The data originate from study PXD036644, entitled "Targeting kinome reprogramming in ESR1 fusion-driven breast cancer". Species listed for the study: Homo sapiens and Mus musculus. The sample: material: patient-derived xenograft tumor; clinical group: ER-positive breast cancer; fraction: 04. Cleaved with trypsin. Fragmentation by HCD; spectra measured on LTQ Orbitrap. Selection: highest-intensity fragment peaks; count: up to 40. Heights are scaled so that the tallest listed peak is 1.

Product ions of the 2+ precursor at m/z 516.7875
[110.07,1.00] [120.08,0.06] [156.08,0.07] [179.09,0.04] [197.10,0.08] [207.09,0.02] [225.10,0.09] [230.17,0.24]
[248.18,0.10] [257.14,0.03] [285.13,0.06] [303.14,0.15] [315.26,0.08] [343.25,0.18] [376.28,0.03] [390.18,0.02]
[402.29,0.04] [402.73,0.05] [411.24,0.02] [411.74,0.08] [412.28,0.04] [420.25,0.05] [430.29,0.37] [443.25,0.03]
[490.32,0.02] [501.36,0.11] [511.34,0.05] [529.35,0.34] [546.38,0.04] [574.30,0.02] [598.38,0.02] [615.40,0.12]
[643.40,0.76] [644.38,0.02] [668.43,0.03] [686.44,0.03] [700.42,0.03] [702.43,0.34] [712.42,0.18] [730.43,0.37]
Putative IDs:
- [TMT6plex]-LSVNSHF	fairly high, 95%
Modified residues: a TMT 6/10/11-plex tag on the N-terminus; Formula: C44[13C]4H74N11[15N]O13; Error: +0.2 ppm; Intensity explained: 87%; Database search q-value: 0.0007; Neutral mass: 1031.560 Da
Fragment assignments: y2 (303.14); y3 (390.18); b1 (343.25); b2 (430.29); b3 (529.35); b4 (643.40); b5 (730.43); y2-H2O (285.13); b2-H2O (412.28); b3-H2O (511.34); b5-H2O (712.42); a1 (315.26); a2 (402.29); a3 (501.36); a4 (615.40); a5 (702.43); internal SH-CO (197.10); internal SH-H2O (207.09); internal SH (225.10); imm(H) (110.07); imm(F) (120.08); intact tag (230.17)